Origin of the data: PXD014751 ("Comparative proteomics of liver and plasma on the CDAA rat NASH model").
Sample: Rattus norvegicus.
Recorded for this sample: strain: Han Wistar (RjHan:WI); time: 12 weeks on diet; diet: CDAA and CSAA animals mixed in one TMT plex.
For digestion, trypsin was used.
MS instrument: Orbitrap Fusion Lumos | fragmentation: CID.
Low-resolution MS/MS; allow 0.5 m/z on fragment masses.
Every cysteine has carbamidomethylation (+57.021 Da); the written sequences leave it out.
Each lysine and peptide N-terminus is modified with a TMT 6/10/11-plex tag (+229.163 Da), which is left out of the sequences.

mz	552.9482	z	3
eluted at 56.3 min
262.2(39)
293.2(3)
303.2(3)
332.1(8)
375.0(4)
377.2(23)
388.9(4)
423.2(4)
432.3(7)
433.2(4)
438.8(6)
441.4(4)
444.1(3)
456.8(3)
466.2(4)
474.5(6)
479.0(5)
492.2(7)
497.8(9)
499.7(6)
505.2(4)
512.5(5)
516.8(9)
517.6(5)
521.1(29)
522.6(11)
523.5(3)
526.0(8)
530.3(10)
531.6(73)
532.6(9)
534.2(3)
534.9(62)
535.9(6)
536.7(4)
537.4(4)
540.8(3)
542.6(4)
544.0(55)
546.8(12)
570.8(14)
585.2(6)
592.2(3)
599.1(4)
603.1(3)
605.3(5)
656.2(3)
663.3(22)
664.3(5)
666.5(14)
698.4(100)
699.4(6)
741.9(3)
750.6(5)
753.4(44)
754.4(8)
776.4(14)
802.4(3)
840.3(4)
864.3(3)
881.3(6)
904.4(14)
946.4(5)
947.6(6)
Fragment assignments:
* 262.2 = y2
* 585.2 = y5
* 656.2 = y6
* 753.4 = y7
* 881.3 = y8
* 441.4 = y8++
* 497.8 = y9++
* 592.2 = b3
* 663.3 = b4
* 776.4 = b5
* 904.4 = b6
* 605.3 = b9++
* 698.4 = b11++
* 741.9 = b12++
* 664.3 = b4 isotope
* 754.4 = y7 isotope
Peptide call: M(ox)SQAIQPAHADSR
ID confidence: 99%
Modifications: oxidation on M1
Precursor mass error: -1.5 ppm
Organism: Rattus norvegicus
Termini: one end was not made by the enzyme
Order taken from the database: M1-Q3, A10-D11